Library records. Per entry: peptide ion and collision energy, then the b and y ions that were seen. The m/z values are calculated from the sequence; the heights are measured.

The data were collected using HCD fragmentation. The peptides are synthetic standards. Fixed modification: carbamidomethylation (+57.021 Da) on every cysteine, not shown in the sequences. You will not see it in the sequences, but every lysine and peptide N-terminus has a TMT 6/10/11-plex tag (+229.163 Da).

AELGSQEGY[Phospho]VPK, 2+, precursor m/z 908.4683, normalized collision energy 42
301.207; 2600 [b1+] | 376.276; 2099 [y1+] | 430.250; 5698 [b2+] | 473.328; 9999 [y2+] | 543.334; 1600 [b3+]
572.397; 800 [y3+] | 600.355; 1700 [b4+] | 637.305; 300 [y9++] | 687.387; 1100 [b5+] | 815.446; 900 [b6+]
872.448; 400 [y5+] | 944.489; 800 [b7+] | 1001.510; 1100 [b8+] | 1244.540; 600 [b9+] | 1343.608; 100 [b10+]

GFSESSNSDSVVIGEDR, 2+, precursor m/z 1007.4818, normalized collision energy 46
175.119; 9999 [y1+] | 287.192; 5600 [b1+] | 290.146; 3798 [y2+] | 419.188; 300 [y3+] | 434.260; 3701 [b2+]
476.210; 1600 [y4+] | 521.292; 2700 [b3+] | 589.294; 1000 [y5+] | 650.335; 4099 [b4+] | 688.362; 700 [y6+]
737.367; 1800 [b5+] | 787.431; 300 [y7+] | 824.399; 1300 [b6+] | 874.463; 2600 [y8+] | 938.442; 900 [b7+]
1140.501; 1600 [b9+] | 1227.533; 500 [b10+]

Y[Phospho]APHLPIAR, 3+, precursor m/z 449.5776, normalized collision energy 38
175.119; 2099 [y1+] | 228.650; 700 [y4++] | 246.156; 500 [y2+] | 359.240; 600 [y3+] | 389.678; 2500 [b4++]
446.220; 300 [b5++] | 456.293; 9999 [y4+] | 473.200; 1200 [b1+] | 544.237; 5000 [b2+] | 569.377; 1999 [y5+]
641.290; 1500 [b3+] | 706.436; 400 [y6+] | 778.349; 800 [b4+] | 803.489; 200 [y7+]

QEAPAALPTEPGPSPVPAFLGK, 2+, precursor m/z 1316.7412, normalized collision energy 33
358.229; 1400 [b1+] | 376.276; 1000 [y1+] | 433.297; 2300 [y2+] | 487.271; 3701 [b2+] | 546.381; 1100 [y3+]
558.308; 6899 [b3+] | 655.361; 500 [b4+] | 693.450; 1100 [y4+] | 698.414; 1700 [y12++] | 726.398; 2099 [b5+]
764.487; 200 [y5+] | 797.435; 6601 [b6+] | 861.540; 7099 [y6+] | 861.985; 600 [y15++] | 910.520; 9999 [b7+]
918.527; 200 [y16++] | 1007.572; 100 [b8+] | 1038.091; 400 [y19++] | 1057.661; 1400 [y8+] | 1108.620; 500 [b9+]
1144.693; 200 [y9+] | 1237.663; 2500 [b10+] | 1241.745; 700 [y10+] | 1298.767; 300 [y11+] | 1391.737; 200 [b12+]
1395.820; 3501 [y12+] | 1524.862; 100 [y13+] | 1575.822; 100 [b14+] | 1722.963; 1200 [y15+] | 1771.943; 100 [b16+]
1836.047; 100 [y16+]

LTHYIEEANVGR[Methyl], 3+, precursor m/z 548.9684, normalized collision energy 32
189.135; 1899 [y1+] | 246.156; 1100 [y2+] | 291.184; 7001 [b3++] | 343.254; 600 [b1+] | 345.224; 500 [y3+]
372.716; 7099 [b4++] | 429.258; 1700 [b5++] | 444.302; 1600 [b2+] | 451.241; 200 [y8++] | 459.267; 1800 [y4+]
493.779; 2400 [b6++] | 530.305; 5400 [y5+] | 558.300; 1999 [b7++] | 581.361; 9999 [b3+] | 593.819; 600 [b8++]
659.347; 3899 [y6+] | 744.424; 3200 [b4+] | 788.390; 7797 [y7+] | 857.508; 400 [b5+] | 901.474; 4199 [y8+]
1064.537; 600 [y9+]

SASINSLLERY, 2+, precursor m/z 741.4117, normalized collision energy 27
182.081; 2262 [y1+] | 317.202; 4404 [b1+] | 338.182; 9999 [y2+] | 388.239; 4047 [b2+] | 467.225; 1786 [y3+]
475.271; 3215 [b3+] | 580.309; 1548 [y4+] | 588.355; 3928 [b4+] | 702.398; 4523 [b5+] | 780.425; 2856 [y6+]
789.430; 7499 [b6+] | 894.468; 5478 [y7+] | 902.514; 9643 [b7+] | 1007.552; 2380 [y8+] | 1015.599; 8212 [b8+]
1144.641; 7738 [b9+] | 1165.621; 6308 [y10+]

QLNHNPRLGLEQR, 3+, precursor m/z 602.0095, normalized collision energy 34
175.119; 3332 [y1+] | 303.178; 8334 [y2+] | 358.229; 1666 [b1+] | 361.711; 1666 [b4++] | 418.732; 3332 [b5++]
484.785; 1666 [y8++] | 545.304; 1666 [y4+] | 585.356; 1666 [b3+] | 751.425; 9999 [b11++] | 815.455; 1666 [b12++]

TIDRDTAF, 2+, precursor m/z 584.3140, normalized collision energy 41
166.086; 4499 [y1+] | 237.123; 1300 [y2+] | 331.218; 3601 [b1+] | 358.219; 1899 [b4++] | 415.732; 5000 [b5++]
444.302; 4299 [b2+] | 466.256; 1400 [b6++] | 501.775; 1400 [b7++] | 559.329; 9999 [b3+] | 609.299; 6000 [y5+]
715.430; 300 [b4+] | 724.326; 1100 [y6+] | 837.410; 1600 [y7+] | 931.505; 200 [b6+]